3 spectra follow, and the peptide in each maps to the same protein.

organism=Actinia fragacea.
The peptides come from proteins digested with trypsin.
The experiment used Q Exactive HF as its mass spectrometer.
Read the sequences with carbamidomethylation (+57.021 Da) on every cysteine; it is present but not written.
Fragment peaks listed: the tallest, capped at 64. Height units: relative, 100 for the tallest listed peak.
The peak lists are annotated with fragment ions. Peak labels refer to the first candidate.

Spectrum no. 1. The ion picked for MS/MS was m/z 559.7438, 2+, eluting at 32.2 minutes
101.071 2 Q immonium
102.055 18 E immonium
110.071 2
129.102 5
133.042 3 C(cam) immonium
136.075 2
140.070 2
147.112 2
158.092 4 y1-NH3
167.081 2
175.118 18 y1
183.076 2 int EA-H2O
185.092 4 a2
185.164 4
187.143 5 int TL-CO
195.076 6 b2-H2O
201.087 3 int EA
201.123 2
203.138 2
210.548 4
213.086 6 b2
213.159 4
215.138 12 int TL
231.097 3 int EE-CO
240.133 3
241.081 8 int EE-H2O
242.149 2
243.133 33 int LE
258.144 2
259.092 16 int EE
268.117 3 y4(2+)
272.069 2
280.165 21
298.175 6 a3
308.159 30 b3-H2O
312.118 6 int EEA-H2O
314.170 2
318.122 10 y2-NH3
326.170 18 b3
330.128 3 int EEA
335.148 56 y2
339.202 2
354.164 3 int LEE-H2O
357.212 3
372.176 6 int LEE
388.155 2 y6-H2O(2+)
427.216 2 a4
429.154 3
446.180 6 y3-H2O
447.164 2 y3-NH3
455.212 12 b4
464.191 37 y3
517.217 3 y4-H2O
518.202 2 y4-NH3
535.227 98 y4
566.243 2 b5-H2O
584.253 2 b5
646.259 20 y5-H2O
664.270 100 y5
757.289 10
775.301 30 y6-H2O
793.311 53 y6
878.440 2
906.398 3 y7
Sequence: (pyro)-QTLEEAECR
Assignment confidence: 0.99

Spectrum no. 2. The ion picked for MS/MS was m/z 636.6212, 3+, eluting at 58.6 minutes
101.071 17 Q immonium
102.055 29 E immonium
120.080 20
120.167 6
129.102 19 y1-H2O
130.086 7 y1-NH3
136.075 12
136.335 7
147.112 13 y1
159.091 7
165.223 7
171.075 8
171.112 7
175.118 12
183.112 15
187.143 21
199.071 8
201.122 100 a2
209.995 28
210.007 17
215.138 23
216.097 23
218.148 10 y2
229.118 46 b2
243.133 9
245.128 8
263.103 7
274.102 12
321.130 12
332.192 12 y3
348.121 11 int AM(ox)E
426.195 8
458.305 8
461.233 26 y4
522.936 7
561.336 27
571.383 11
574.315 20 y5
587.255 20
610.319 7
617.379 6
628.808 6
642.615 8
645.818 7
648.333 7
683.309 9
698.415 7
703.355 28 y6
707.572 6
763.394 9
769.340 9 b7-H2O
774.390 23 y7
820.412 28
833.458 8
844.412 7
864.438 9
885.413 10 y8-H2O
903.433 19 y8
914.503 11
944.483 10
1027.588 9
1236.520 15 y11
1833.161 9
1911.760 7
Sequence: DLESQVDAM(ox)EAELENAK
Assignment confidence: 0.99

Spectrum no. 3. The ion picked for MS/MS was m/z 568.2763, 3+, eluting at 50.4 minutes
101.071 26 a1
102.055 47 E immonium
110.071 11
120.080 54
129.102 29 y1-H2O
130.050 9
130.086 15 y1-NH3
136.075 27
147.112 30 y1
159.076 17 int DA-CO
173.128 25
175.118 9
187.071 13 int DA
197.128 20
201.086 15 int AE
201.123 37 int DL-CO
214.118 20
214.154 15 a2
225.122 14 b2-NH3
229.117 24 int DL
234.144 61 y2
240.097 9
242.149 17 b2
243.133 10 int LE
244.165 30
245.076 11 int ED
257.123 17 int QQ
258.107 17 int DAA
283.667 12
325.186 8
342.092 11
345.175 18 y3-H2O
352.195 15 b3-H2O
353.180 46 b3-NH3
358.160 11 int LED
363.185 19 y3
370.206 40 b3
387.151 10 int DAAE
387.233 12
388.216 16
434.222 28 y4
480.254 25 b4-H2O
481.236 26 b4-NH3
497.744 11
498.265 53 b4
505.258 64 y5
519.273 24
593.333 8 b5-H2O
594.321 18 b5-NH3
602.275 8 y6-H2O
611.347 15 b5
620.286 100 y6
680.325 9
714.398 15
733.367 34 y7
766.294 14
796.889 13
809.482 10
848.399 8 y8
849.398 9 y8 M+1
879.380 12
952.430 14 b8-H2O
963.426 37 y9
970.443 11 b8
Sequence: QLQQLEDDLDAAESK
Assignment confidence: 0.99

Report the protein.
Tropomyosin-like (LOC116303629, A0A6P8IPS3, Actinia tenebrosa).

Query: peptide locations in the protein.
QTLEEAECR (13-21), QLQQLEDDLDAAESK (49-63), DLESQVDAMEAELENAK (206-222).

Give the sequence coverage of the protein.
The peptides cover 41 of the 242 residues, i.e. 17%.